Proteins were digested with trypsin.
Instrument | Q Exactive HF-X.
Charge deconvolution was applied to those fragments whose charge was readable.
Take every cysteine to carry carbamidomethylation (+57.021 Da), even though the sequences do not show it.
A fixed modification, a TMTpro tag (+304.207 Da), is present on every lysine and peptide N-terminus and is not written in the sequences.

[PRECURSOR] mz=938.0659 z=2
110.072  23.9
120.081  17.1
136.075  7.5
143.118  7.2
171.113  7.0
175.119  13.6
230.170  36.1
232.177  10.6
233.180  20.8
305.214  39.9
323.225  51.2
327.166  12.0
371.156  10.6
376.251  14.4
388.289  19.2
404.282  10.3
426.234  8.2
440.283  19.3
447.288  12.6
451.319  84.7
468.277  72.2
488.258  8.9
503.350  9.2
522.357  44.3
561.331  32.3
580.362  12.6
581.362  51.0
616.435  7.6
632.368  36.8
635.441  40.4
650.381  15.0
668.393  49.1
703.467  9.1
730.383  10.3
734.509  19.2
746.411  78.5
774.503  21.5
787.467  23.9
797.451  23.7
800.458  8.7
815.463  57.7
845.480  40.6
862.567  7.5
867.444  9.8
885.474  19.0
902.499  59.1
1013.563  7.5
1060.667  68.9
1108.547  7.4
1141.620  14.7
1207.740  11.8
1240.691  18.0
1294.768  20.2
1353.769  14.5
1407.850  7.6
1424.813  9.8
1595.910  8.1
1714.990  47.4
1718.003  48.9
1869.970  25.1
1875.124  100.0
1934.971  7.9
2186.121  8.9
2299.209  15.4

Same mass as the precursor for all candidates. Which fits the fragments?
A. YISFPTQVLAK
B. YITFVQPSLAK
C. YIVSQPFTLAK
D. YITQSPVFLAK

A, sequence YISFPTQVLAK. Matches among the b and y ions: 18 for A, 10 for B, 10 for C and 10 for D.

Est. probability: 99%
Fragment matches: imm. F (120.081) | imm. Y (136.075) | whole tag (305.214) | PTQ internal (327.166) | PTQV internal (426.234) | a1 (440.283) | y1 (451.319) | b1 (468.277) | y2 (522.357) | b2 (581.362) | y3 (635.441) | b3-H2O (650.381) | b3 (668.393) | y4 (734.509) | a4 (787.467) | b4-H2O (797.451) | b4 (815.463) | y5 (862.567) | b6 (1013.563) | y7 (1060.667) | b7 (1141.620) | y8 (1207.740) | b8 (1240.691) | y9 (1294.768) | b9 (1353.769) | y10 (1407.850) | b10 (1424.813) | prec (1875.124)